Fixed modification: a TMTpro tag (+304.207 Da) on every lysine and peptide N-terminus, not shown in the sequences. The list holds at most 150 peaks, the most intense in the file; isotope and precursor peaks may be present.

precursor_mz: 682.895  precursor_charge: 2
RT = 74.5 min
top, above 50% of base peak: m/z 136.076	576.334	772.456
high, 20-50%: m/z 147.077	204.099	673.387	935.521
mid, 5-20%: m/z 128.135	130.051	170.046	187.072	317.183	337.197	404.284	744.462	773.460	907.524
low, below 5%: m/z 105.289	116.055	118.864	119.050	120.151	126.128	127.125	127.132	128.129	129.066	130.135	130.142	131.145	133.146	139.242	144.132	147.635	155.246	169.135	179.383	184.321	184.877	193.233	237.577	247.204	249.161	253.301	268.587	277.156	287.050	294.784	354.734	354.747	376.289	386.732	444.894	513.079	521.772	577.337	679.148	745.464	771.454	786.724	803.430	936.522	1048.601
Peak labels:
ion	m/z
y(1)	147.077
y(2)	204.099
y(3)	317.183
b(1)	404.284
b(3)	576.334
b(4)	673.387
b(5)	772.456
b(6)	935.521
b(7)	1048.601
y(1)-H2O	129.066
y(2)-NH3	187.072
a(1)	376.289
a(5)	744.462
a(6)	907.524
int YL-CO	249.161
int YL	277.156
immonium Y	136.076
reporter	126.128
reporter	127.125
reporter	127.132
reporter	128.129
reporter	128.135
reporter	130.135
reporter	130.142
reporter	131.145
reporter	133.146
b(3) isotope	577.337
a(5) isotope	745.464
b(5) isotope	773.460
b(6) isotope	936.522
Peptide matches: {"VGDPVYLLGQ": "99%"}
Modifications: only the fixed ones | Elemental formula: C57[13C]7H102N12[15N]2O18 | Explained intensity: 82% | Cleavages seen: 8 of 9 | Precursor neutral mass: 1363.775 Da | Order taken from the database: G2-D3

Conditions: The sample is from Mus musculus. Sample details: run type: fraction series; material: white adipose tissue; fraction: basic pH reverse phase fraction 34. The protease used was trypsin. Tandem mass spectra were obtained on Q Exactive HF by means of HCD fragmentation.